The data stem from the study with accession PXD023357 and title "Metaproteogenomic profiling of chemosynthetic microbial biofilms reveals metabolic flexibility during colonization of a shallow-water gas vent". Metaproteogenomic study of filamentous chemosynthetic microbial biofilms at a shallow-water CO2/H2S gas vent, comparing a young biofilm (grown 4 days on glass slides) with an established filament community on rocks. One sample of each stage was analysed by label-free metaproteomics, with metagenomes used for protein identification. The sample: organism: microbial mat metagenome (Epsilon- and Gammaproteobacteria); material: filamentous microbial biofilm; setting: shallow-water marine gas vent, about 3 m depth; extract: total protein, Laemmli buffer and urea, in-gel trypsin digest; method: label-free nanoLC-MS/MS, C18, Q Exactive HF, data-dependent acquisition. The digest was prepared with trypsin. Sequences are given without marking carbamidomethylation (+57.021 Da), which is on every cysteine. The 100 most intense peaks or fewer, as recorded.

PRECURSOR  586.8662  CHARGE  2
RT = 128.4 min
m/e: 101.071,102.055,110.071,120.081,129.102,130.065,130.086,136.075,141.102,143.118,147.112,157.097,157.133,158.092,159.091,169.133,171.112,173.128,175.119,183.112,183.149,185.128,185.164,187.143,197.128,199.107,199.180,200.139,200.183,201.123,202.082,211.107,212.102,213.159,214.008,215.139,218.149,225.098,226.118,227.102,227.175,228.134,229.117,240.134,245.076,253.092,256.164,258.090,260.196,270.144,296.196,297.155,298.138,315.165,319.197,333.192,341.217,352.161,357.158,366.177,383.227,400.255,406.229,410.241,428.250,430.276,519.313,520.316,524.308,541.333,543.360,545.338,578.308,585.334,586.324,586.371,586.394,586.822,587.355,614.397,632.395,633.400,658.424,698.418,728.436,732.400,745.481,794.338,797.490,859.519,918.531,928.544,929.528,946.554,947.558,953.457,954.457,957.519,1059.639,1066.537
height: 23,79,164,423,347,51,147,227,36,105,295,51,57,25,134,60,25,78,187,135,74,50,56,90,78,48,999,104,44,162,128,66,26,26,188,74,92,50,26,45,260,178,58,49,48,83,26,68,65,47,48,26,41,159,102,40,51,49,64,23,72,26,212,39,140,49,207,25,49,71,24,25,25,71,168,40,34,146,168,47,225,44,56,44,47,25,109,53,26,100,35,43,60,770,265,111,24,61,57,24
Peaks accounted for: 147.11 y1 +K, 218.15 y2 +A, 319.20 y3 +T, 406.23 y4 +S, 519.31 y5 +L, 632.40 y6 +L, 745.48 y7 +L, 859.52 y8 +N, 946.55 y9 +S, 1059.64 y10 +I, 227.18 b2 +LI, 428.25 b4 +SN, 541.33 b5 +L, 129.10 y1-H2O, 130.09 y1-NH3, 200.14 y2-H2O, 201.12 y2-NH3, 928.54 y9-H2O, 929.53 y9-NH3, 296.20 b3-H2O, 410.24 b4-H2O, 524.31 b5-NH3, 199.18 a2, 400.26 a4, 202.08 int(SN), 228.13 int(NL), 297.16 int(ISN-H2O), 315.17 int(ISN), 341.22 int(NLL), 200.18 a2 isotope, 520.32 y5 isotope, 633.40 y6 isotope, 947.56 y9 isotope
Sequence: LISNLLLSTAK 99%
Mods: none
Error: +0.2 ppm
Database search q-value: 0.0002
Measured neutral mass: 1171.718 Da
Residues the ladder does not order: none